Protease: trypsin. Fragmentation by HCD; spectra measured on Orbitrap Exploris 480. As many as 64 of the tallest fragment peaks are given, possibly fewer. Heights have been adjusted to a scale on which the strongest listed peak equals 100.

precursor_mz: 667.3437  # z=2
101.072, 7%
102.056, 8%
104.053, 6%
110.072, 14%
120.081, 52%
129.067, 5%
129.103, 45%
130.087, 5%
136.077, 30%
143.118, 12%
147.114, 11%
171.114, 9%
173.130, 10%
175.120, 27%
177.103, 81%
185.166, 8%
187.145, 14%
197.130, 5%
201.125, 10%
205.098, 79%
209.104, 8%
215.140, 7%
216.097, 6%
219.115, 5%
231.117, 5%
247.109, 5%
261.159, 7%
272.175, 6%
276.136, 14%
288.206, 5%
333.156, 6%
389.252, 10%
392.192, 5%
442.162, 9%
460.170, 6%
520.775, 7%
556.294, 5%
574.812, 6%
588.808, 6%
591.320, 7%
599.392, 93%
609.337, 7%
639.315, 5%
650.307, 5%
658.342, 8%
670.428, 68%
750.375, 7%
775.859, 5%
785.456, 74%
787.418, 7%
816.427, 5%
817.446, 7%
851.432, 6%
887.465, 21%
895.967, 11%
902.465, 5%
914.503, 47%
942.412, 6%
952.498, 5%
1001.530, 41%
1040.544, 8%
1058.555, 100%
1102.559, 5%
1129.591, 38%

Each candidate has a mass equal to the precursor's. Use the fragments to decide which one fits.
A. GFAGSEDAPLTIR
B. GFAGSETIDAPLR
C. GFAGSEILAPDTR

Chosen: A (GFAGSEDAPLTIR).

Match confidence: near certain
Ion assignments: 101.072 -> int AG-CO, 102.056 -> imm(E), 120.081 -> imm(F), 129.067 -> int AG, 175.120 -> y1+, 177.103 -> a2+, 187.145 -> int LT-CO, 197.130 -> int LT-H2O, 205.098 -> b2+, 215.140 -> int LT, 216.097 -> int AGS, 219.115 -> int FA, 276.136 -> b3+, 288.206 -> y2+, 333.156 -> b4+, 389.252 -> y3+, 520.775 -> y10-H2O++, 556.294 -> y11-H2O++, 599.392 -> y5+, 658.342 -> parent-H2O++, 670.428 -> y6+, 785.456 -> y7+, 914.503 -> y8+, 1001.530 -> y9+, 1040.544 -> y10-H2O+, 1058.555 -> y10+, 1129.591 -> y11+